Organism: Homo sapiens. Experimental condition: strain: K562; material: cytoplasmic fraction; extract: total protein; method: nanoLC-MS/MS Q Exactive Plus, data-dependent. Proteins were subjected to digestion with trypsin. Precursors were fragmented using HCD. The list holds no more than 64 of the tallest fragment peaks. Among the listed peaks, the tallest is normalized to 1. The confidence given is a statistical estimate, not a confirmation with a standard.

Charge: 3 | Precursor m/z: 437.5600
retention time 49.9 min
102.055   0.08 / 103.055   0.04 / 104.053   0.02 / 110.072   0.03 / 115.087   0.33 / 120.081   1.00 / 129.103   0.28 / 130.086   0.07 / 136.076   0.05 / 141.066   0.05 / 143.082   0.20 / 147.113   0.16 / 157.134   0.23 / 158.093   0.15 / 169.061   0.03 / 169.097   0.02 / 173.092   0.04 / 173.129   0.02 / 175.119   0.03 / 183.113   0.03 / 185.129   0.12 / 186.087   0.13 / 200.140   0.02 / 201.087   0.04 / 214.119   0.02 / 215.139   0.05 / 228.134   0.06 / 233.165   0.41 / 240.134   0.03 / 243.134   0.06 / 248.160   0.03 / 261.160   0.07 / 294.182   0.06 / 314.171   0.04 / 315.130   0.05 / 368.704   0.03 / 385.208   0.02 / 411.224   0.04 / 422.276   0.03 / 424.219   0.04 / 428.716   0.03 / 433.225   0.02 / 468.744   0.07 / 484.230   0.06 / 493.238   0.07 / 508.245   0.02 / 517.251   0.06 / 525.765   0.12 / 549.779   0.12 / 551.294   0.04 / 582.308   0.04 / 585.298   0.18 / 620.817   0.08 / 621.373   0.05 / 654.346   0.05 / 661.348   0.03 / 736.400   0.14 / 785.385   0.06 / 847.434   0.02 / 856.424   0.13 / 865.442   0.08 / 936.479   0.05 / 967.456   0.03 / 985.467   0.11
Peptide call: FLNAEN[Deamidated]AQKFK
Confidence: high
Formula: C60H91N15O18
From protein: Ran-specific GTPase-activating protein (RANBP1, P43487)
Precursor neutral mass: 1309.658 Da
Order taken from the database: A7-Q8
Annotation: {"102.055": "immonium E", "120.081": "immonium F", "129.103": "y1-H2O", "130.086": "y1-NH3", "147.113": "y1", "158.093": "internal-NA-CO", "173.092": "internal-AE-CO", "186.087": "internal-NA", "200.140": "internal-LN-CO", "201.087": "internal-AE", "228.134": "internal-LN", "233.165": "a2", "261.160": "b2", "294.182": "y2", "315.130": "internal-NAE", "368.704": "y6^2", "422.276": "y3", "424.219": "y7-H2O^2", "433.225": "y7^2", "468.744": "y8^2", "517.251": "y9-NH3^2", "525.765": "y9^2", "582.308": "y10^2", "621.373": "y5", "736.400": "y6", "847.434": "y7-H2O", "865.442": "y7", "936.479": "y8"}
Probable second peptide in the scan: AAALEAMKDYTK (3+), giving b2 143.082, b3 214.119, y2 248.160, y3 411.224, y5 654.346, y6 785.385, y7 856.424, y8 985.467